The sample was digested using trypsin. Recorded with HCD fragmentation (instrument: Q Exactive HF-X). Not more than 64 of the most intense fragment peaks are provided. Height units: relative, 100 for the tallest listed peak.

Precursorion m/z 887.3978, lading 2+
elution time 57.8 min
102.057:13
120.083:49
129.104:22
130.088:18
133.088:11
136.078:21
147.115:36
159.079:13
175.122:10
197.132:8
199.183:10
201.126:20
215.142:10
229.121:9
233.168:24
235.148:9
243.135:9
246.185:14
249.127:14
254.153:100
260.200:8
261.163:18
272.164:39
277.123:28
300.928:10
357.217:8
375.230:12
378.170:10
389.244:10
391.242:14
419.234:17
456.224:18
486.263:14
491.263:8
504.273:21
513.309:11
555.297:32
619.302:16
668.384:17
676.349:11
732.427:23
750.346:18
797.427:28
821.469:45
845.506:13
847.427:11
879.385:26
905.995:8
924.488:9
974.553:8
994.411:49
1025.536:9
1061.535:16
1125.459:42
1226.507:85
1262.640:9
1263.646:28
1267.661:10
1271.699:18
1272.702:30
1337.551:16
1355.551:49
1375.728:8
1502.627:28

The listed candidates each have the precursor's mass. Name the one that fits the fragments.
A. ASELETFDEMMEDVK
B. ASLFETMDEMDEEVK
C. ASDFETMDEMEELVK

B, namely ASLFETMDEMDEEVK. Per candidate, the matched b and y ions number 3 for A, 15 for B and 3 for C.

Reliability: 99%
Annotation:
147.115 → y1
246.185 → y2
375.230 → y3
504.273 → y4
619.302 → y5
750.346 → y6
879.385 → y7
994.411 → y8
1125.459 → y9
1226.507 → y10
1355.551 → y11
1502.627 → y12
159.079 → b2
272.164 → b3
419.234 → b4
129.104 → y1-H2O
130.088 → y1-NH3
357.217 → y3-H2O
486.263 → y4-H2O
1337.551 → y11-H2O
254.153 → b3-H2O
391.242 → a4
201.126 → int SL
229.121 → int EV
233.168 → int LF-CO
249.127 → int FE-CO
261.163 → int LF
277.123 → int FE
378.170 → int FET
102.057 → imm. E
120.083 → imm. F